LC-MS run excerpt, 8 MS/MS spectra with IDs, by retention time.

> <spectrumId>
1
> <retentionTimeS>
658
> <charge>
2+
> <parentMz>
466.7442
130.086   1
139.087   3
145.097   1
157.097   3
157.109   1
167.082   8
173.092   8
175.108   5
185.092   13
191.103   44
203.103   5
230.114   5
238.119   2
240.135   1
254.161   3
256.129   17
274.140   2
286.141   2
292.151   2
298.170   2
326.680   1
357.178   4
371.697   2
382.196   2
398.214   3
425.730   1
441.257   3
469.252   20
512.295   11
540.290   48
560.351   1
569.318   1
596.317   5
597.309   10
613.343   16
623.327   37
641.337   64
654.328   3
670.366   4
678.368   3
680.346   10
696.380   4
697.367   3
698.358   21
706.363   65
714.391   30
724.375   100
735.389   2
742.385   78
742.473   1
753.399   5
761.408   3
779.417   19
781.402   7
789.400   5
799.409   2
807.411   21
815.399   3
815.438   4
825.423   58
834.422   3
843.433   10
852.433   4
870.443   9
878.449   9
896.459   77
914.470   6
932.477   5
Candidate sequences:
* RPSGAATTTA (0.99)
Error: +1.6 ppm
Cleavages seen: 7 of 9
Assigned peaks: PS-CO internal (157.097) | PS-H2O internal (167.082) | y2-H2O (173.092) | TT-CO internal (175.108) | PS internal (185.092) | y2 (191.103) | TT internal (203.103) | b2 (254.161) | y3-H2O (274.140) | y3 (292.151) | b8²⁺ (371.697) | b4 (398.214) | a5 (441.257) | b5 (469.252) | a6 (512.295) | b6 (540.290) | a7 (613.343) | b7-H2O (623.327) | b7 (641.337) | a8 (714.391) | b8-H2O (724.375) | b8 (742.385) | a9 (815.438) | b9-H2O (825.423) | b9 (843.433) | precursor (932.477)

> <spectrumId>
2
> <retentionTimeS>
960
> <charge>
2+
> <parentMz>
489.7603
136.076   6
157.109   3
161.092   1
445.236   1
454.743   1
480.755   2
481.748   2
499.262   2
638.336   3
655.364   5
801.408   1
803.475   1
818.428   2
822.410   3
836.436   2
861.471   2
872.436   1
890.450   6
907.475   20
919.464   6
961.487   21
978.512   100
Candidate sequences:
* RPSASRYAA (0.90)
Error: +1.8 ppm
Cleavages seen: 5 of 8
Assigned peaks: imm Y (136.076) | y2 (161.092) | b8²⁺ (445.236) | precursor-H2O²⁺ (480.755) | b5 (499.262) | b6 (655.364) | b7-NH3 (801.408) | b7 (818.428) | y8 (822.410) | b8-NH3 (872.436) | precursor (978.512)

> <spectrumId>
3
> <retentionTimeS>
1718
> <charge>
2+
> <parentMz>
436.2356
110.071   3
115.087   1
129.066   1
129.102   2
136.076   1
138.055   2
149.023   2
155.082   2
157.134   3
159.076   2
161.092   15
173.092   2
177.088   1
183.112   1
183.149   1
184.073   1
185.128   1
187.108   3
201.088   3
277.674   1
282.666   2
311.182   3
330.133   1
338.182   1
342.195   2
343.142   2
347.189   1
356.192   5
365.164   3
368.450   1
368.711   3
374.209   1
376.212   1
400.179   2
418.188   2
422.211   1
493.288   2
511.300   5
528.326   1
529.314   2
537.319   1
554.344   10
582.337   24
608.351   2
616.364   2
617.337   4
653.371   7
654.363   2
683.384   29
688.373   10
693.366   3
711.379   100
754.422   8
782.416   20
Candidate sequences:
* GPRLSAEAA (0.99)
Error: +0.8 ppm
Cleavages seen: 6 of 8
Assigned peaks: b2 (155.082) | SA internal (159.076) | y2 (161.092) | AE-CO internal (173.092) | AE internal (201.088) | b6-H2O²⁺ (282.666) | b3 (311.182) | b7-H2O²⁺ (347.189) | b7²⁺ (356.192) | b5-H2O (493.288) | b5 (511.300) | a6 (554.344) | b6 (582.337) | a7 (683.384) | b7-H2O (693.366) | b7 (711.379) | a8 (754.422) | b8 (782.416)

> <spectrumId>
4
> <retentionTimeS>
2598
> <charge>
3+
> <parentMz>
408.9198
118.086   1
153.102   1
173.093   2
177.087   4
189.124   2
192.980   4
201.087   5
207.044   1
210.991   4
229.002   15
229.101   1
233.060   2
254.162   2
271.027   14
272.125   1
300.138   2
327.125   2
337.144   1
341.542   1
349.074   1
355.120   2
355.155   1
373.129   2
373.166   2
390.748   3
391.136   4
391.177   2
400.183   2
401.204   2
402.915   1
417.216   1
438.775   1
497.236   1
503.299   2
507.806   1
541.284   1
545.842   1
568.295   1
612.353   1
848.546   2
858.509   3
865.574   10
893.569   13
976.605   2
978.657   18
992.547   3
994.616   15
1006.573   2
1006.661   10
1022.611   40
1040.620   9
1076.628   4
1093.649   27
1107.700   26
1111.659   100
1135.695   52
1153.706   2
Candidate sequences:
* IPRKLRELEA (0.99)
Error: +2.1 ppm
Cleavages seen: 6 of 9
Assigned peaks: y2-H2O (201.087) | PR internal (254.162) | precursor-H2O³⁺ (402.915) | b7-NH3²⁺ (438.775) | y8²⁺ (507.806) | y7 (858.509) | a7 (865.574) | b7 (893.569) | a8 (978.657) | b8 (1006.661) | y9-H2O (1093.649) | a9 (1107.700) | y9 (1111.659) | b9 (1135.695)

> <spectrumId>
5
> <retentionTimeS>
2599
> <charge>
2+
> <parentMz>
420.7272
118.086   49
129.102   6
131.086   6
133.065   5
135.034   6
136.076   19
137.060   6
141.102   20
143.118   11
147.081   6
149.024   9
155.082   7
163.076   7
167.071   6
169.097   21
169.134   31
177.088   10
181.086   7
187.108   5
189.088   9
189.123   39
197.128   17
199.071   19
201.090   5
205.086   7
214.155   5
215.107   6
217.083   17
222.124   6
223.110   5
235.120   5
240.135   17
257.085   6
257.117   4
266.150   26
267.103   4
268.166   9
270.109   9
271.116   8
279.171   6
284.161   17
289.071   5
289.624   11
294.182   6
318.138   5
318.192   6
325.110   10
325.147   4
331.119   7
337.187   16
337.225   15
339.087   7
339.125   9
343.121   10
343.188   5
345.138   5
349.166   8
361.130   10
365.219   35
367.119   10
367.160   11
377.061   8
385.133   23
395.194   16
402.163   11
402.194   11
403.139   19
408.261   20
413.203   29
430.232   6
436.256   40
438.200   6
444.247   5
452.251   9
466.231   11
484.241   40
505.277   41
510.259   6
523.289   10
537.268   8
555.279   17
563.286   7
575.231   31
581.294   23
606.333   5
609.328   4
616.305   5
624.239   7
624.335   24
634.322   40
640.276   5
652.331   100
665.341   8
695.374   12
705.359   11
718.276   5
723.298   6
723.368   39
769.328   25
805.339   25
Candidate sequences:
* APAPVSEAV (0.98)
Error: +1.1 ppm
Cleavages seen: 7 of 8
Assigned peaks: y1 (118.086) | a2 (141.102) | b2 (169.097) | y2 (189.123) | b3-H2O (222.124) | b3 (240.135) | PAP internal (266.150) | APV internal (268.166) | PVS internal (284.161) | b4 (337.187) | PAPV internal (365.219) | a5 (408.261) | PVSE internal (413.203) | b5 (436.256) | PAPVS internal (452.251) | PVSEA internal (484.241) | b6-H2O (505.277) | b6 (523.289) | PAPVSE internal (581.294) | a7 (624.335) | b7-H2O (634.322) | b7 (652.331) | a8 (695.374) | b8-H2O (705.359) | b8 (723.368)

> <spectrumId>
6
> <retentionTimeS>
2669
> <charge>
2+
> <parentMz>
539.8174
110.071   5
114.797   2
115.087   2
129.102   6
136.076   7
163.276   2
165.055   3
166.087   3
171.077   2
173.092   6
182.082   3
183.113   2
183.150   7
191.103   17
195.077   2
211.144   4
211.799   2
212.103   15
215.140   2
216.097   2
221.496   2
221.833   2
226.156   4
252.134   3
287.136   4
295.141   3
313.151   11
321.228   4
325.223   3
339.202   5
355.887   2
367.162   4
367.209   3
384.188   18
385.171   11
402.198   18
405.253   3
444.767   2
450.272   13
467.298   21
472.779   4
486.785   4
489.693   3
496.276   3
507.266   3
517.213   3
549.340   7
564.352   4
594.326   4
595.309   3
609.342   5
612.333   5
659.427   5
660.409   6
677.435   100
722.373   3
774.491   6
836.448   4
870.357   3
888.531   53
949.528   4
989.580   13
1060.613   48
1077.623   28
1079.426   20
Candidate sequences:
* KPLQPLPNTA (0.99)
Error: +1.9 ppm
Cleavages seen: 7 of 9
Assigned peaks: y2-H2O (173.092) | PL-CO internal (183.150) | y2 (191.103) | PL internal (211.144) | PN internal (212.103) | NT internal (216.097) | b2 (226.156) | y3-H2O (287.136) | PNT-H2O internal (295.141) | PNT internal (313.151) | b3-H2O (321.228) | PLQ internal (339.202) | y4-H2O (384.188) | y4-NH3 (385.171) | y4 (402.198) | b8²⁺ (444.767) | b4-NH3 (450.272) | b4 (467.298) | b9-NH3²⁺ (486.785) | PLQPL internal (549.340) | b5 (564.352) | y6-H2O (594.326) | y6-NH3 (595.309) | y6 (612.333) | b6-H2O (659.427) | b6-NH3 (660.409) | b6 (677.435) | b7 (774.491) | y8-NH3 (836.448) | b8 (888.531) | b9 (989.580)

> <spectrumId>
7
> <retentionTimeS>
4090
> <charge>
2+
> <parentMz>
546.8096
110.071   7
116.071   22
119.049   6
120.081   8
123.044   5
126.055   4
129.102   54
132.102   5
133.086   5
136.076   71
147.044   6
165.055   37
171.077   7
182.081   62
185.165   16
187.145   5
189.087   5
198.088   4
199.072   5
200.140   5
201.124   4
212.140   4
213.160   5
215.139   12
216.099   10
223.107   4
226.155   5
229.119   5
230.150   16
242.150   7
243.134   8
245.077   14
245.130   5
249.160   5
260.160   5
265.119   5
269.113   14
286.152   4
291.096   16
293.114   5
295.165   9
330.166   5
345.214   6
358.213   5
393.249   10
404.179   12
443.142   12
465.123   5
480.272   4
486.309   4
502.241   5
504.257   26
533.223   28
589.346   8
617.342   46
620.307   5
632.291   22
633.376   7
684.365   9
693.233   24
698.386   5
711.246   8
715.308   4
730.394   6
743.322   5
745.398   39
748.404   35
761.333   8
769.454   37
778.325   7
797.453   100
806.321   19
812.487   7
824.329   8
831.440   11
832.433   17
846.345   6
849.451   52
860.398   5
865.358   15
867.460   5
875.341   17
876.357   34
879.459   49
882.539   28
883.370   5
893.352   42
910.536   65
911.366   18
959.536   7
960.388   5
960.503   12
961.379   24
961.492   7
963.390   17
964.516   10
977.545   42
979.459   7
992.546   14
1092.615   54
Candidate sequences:
* KPFLFDTKP (0.99)
Error: +2.8 ppm
Cleavages seen: 7 of 8
Assigned peaks: y1 (116.071) | imm F (120.081) | b2 (226.155) | y3 (345.214) | b8-H2O²⁺ (480.272) | b4 (486.309) | b5 (633.376) | b6-H2O (730.394) | b6 (748.404) | b7-H2O (831.440) | b7 (849.451) | y7 (867.460) | b8-H2O (959.536) | y8 (964.516) | b8 (977.545) | precursor (1092.615)
Probable second peptide in the scan: VIEREGLLY (2+, m/z 546.31): y1 (182.081) | b2 (213.160) | y2 (295.165) | b6 (684.365) | b7 (797.453) | y7 (879.459) | b8 (910.536) | y8 (992.546)

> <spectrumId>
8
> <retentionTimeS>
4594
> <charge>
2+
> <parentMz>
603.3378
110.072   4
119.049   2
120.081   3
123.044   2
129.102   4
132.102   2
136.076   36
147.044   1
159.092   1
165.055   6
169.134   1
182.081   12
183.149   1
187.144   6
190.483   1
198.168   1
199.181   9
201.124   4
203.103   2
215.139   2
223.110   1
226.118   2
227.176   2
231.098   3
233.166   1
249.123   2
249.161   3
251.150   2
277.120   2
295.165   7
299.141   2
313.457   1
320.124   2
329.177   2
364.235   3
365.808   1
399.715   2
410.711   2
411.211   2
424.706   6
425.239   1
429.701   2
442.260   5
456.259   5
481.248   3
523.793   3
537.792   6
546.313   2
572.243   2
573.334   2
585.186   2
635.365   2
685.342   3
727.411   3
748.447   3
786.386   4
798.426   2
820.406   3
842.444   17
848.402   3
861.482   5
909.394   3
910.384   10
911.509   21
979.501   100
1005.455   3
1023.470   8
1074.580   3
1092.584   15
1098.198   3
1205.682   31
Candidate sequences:
* ILHDRLYYL (0.99)
Error: +0.5 ppm
Cleavages seen: 8 of 8
Assigned peaks: imm H (110.072) | y1 (132.102) | imm Y (136.076) | a2 (199.181) | b2 (227.176) | LH internal (251.150) | y2 (295.165) | b3 (364.235) | b7²⁺ (456.259) | y7-H2O²⁺ (481.248) | b8²⁺ (537.792) | b5 (635.365) | y5 (727.411) | b6 (748.447) | y6 (842.444) | b7 (911.509) | y7 (979.501) | b8 (1074.580) | y8 (1092.584)

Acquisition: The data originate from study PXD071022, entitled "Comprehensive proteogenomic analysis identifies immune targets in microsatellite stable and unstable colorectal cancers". Taxon: Homo sapiens. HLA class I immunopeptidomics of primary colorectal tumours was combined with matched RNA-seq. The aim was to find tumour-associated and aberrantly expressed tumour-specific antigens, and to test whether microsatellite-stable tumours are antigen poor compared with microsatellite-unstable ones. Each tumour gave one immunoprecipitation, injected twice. The samples were not digested with a protease. Spectra from Orbitrap Ascend.